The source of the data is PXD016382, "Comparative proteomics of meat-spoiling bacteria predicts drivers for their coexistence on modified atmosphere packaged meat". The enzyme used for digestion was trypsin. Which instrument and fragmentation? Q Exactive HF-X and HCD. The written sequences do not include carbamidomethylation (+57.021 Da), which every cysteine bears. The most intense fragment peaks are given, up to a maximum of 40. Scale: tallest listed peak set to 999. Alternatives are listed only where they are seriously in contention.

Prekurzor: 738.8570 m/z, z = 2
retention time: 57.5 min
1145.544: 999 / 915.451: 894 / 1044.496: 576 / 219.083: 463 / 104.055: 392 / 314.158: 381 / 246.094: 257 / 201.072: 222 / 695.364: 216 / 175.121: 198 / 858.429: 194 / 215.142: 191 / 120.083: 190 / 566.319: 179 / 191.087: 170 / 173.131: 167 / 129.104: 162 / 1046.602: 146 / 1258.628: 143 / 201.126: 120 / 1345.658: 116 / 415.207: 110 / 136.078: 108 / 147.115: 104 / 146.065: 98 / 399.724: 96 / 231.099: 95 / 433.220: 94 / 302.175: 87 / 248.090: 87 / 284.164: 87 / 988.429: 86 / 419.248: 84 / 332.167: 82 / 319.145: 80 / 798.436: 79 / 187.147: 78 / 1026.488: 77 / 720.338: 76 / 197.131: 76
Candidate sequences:
1. MSITEGYEFMLR - 0.99
Modifications: none | Monoisotopic mass: 1475.6789 Da | Bonds covered: 10 of 11 | Protein: Octanoyl-[GcvH]:protein N-octanoyltransferase (lipL, A0AAW8RB40) | Protein positions: 116-127 | Species: Carnobacterium divergens
Assigned peaks:
ion	m/z
y1	175.121
y3	419.248
y4	566.319
y5	695.364
y6	858.429
y7	915.451
y8	1044.496
y9	1145.544
y10	1258.628
y11	1345.658
b2	219.083
b3	332.167
b4	433.220
y8-H2O	1026.488
b2-H2O	201.072
b3-H2O	314.158
b4-H2O	415.207
a2	191.087
internal-SI-CO	173.131
internal-IT-CO	187.147
internal-IT-H2O	197.131
internal-SI	201.126
internal-IT	215.142
internal-TE	231.099
internal-SIT-H2O	284.164
internal-SIT	302.175
imm M	104.055
imm F	120.083
imm Y	136.078